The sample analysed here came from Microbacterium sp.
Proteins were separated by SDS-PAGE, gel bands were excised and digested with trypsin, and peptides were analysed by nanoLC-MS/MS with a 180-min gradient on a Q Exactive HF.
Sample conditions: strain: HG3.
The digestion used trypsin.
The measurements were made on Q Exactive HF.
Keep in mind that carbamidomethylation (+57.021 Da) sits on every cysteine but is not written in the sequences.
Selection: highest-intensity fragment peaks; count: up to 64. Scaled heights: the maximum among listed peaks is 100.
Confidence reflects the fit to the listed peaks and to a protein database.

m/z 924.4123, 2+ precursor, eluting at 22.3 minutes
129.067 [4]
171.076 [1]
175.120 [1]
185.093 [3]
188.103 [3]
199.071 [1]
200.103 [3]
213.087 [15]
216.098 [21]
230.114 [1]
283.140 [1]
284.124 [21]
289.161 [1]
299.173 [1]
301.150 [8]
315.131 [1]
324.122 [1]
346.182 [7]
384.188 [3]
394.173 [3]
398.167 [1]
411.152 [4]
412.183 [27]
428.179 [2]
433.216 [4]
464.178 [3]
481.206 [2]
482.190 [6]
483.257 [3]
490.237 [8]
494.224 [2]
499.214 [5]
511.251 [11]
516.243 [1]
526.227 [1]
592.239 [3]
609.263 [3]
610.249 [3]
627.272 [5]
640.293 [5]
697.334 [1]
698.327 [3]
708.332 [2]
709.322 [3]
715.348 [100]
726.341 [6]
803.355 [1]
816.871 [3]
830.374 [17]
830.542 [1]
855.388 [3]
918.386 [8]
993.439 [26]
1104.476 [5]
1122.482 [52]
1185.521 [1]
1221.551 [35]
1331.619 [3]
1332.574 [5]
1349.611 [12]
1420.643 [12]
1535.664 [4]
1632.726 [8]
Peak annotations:
- y1, 175.120
- int(PD-CO), 185.093
- a2, 188.103
- b2-NH3, 199.071
- int(AQ), 200.103
- int(PD), 213.087
- b2, 216.098
- int(PQG), 283.140
- int(PDA), 284.124
- y3, 289.161
- int(AQV), 299.173
- int(DAQ), 315.131
- y4, 346.182
- int(NPDA), 398.167
- b4-NH3, 411.152
- int(PDAQ), 412.183
- b4, 428.179
- y5, 433.216
- b5-H2O, 481.206
- b5-NH3, 482.190
- y6, 490.237
- b5, 499.214
- int(PDAQV), 511.251
- b6-H2O, 609.263
- b6-NH3, 610.249
- b6, 627.272
- int(PDAQVE), 640.293
- y8-H2O, 697.334
- y8-NH3, 698.327
- b7-H2O, 708.332
- b7-NH3, 709.322
- y8, 715.348
- b7, 726.341
- y16++, 816.871
- y9, 830.374
- b8, 855.388
- y10, 993.439
- y11-H2O, 1104.476
- y11, 1122.482
- y12, 1221.551
- y13-NH3, 1332.574
- y13, 1349.611
- y14, 1420.643
- y15, 1535.664
- y16, 1632.726
Suggested sequence: TNPDAQVEYDPQGSGGGR - very strong
Modified residues: none
Theoretical neutral mass: 1846.8082 Da
Mass error: +1.0 ppm
Backbone bonds with an ion: 14 of 17
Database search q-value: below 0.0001
Residues the ladder does not order: T1-N2, P11-Q12